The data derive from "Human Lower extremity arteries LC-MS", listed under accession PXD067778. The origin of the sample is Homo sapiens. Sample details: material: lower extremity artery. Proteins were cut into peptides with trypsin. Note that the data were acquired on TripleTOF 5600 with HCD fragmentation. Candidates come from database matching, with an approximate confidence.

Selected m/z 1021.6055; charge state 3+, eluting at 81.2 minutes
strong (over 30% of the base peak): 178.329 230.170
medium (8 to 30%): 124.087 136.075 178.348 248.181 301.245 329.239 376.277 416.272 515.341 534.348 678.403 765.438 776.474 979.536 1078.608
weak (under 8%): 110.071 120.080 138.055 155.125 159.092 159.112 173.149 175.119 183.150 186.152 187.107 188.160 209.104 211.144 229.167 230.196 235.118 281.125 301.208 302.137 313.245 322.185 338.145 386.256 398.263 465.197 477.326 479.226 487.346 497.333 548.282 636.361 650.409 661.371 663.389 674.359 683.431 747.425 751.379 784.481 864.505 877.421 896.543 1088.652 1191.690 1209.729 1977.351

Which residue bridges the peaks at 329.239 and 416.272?
The gap equals 87.033 and corresponds to serine (S), which has a residue mass of 87.032.

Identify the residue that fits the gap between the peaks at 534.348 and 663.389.
A difference of 129.041 is observed; it matches glutamate (E), residue mass 129.043.

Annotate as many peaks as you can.
230.170 -> intact tag, 979.536 -> b7, 376.277 -> y1, 416.272 -> b2, 515.341 -> b3, 329.239 -> b1, 678.403 -> b4, 765.438 -> b5, 301.245 -> a1, 136.075 -> immonium Y, 1078.608 -> b8, 534.348 -> y3, 776.474 -> y5, 663.389 -> y4, 683.431 -> internal PLK(tmt)D, 487.346 -> a3, 747.425 -> b5-H2O, 497.333 -> b3-H2O, 1191.690 -> b9, 896.543 -> internal PLK(tmt)DVN, 477.326 -> y2, 302.137 -> internal SVD, 398.263 -> b2-H2O, 465.197 -> internal YSVD, 650.409 -> a4, 1088.652 -> y8, 864.505 -> b6

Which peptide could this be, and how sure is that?
* (tmt)-VSVYSVDVITPLK(tmt)DVNVIEGTK(tmt), 99%

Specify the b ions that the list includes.
b1, b2, b3, b4, b5, b6, b7, b8 and b9.

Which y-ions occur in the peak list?
y1, y2, y3, y4, y5 and y8.

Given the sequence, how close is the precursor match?
Theoretical m/z 1021.6034; mass error +2.1 ppm.